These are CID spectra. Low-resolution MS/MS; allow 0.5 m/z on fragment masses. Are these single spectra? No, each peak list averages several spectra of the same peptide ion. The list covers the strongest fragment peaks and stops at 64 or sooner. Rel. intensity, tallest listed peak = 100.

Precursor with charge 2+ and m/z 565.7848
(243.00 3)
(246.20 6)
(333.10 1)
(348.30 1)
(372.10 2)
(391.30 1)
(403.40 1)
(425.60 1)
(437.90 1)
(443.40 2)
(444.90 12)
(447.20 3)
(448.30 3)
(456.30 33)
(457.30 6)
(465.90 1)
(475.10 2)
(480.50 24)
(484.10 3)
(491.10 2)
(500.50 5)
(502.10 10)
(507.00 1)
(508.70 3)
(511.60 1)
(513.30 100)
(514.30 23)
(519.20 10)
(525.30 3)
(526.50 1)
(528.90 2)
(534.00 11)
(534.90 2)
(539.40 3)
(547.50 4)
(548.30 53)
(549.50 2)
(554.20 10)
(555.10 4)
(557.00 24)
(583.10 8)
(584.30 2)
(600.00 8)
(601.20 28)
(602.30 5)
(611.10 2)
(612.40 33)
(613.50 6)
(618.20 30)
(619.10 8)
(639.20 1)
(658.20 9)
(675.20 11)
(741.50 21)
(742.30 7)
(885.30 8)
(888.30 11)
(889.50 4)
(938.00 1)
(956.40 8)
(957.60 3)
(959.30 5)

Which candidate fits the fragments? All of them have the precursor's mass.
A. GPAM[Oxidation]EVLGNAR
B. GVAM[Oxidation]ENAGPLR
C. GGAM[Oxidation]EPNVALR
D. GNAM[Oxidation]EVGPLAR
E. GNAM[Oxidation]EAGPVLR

Option D.

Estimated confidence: 0.99
What each peak is:
243.00  b3
246.20  y2
372.10  b4-H2O
444.90  y8++
456.30  y4
457.30  y4 13C
480.50  y9++
502.10  b5-NH3
513.30  y5
514.30  y5 13C
519.20  b5
557.00  precursor-H2O++
601.20  b6-NH3
602.30  b6-NH3 13C
612.40  y6
613.50  y6 13C
618.20  b6
619.10  b6 13C
658.20  b7-NH3
675.20  b7
741.50  y7
885.30  b9
888.30  y8
956.40  b10
957.60  b10 13C